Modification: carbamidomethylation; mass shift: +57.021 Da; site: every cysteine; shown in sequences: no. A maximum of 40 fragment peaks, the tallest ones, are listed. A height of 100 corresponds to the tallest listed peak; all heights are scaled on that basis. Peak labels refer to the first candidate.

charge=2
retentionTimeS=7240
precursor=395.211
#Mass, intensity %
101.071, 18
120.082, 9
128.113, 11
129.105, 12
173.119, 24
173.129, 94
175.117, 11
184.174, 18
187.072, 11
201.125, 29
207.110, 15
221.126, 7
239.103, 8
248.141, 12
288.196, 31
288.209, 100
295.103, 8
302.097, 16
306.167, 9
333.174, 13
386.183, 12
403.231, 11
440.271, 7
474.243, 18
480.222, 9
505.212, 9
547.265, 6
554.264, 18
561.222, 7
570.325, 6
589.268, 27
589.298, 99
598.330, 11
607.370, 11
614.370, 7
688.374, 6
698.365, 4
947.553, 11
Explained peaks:
175.117,y1 +R
288.209,y2 +L
403.231,y3 +D
589.298,y5 +DA
688.374,y6 +V
201.125,b2 +TV
173.129,a2
187.072,internal DA
302.097,internal DAD
Shortlist:
1) TVDADLR (99%)
Formula: C32H56N10O13
Calculated mass: 788.4028 Da
Share of listed intensity explained: 51%
Bond coverage: 5 of 6
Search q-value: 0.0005
Observed mass: 788.407 Da
Residues the ladder does not order: D3-A4

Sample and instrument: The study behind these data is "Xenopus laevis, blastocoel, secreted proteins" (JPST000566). Sample: Xenopus laevis. Digestion of the proteins employed trypsin.